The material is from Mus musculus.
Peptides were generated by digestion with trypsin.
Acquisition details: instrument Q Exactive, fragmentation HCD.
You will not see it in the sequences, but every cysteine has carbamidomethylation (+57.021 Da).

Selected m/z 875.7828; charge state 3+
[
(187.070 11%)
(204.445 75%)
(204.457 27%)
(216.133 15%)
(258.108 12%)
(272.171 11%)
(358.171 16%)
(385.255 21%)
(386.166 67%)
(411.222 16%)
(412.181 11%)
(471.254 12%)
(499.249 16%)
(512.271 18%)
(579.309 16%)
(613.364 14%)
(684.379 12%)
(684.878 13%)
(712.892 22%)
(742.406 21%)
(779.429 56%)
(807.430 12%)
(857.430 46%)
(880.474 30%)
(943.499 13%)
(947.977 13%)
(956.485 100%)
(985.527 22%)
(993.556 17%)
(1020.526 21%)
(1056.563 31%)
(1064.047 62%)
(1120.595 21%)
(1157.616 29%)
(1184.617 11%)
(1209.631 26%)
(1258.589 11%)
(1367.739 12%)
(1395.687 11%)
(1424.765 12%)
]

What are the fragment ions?
- b2, 187.070
- internal SK, 216.133
- b3, 258.108
- y2, 272.171
- a5, 358.171
- y3, 385.255
- b5, 386.166
- a6, 471.254
- b6, 499.249
- y10(2+), 579.309
- y5, 613.364
- y12(2+), 684.379
- y12(2+)+i, 684.878
- y13(2+), 712.892
- y6, 742.406
- y7, 857.430
- y18-NH3(2+), 947.977
- y18(2+), 956.485
- y8, 985.527
- y19(2+), 1020.526
- y9, 1056.563
- y20(2+), 1064.047
- y21(2+), 1120.595
- y10, 1157.616
- y23(2+), 1184.617
- b14, 1258.589
- y12, 1367.739
- y13, 1424.765

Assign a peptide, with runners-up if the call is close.
N(deam)AAGAISKPSDSTGPITAKDEVELPR (98%)

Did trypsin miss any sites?
1 in total, after K19.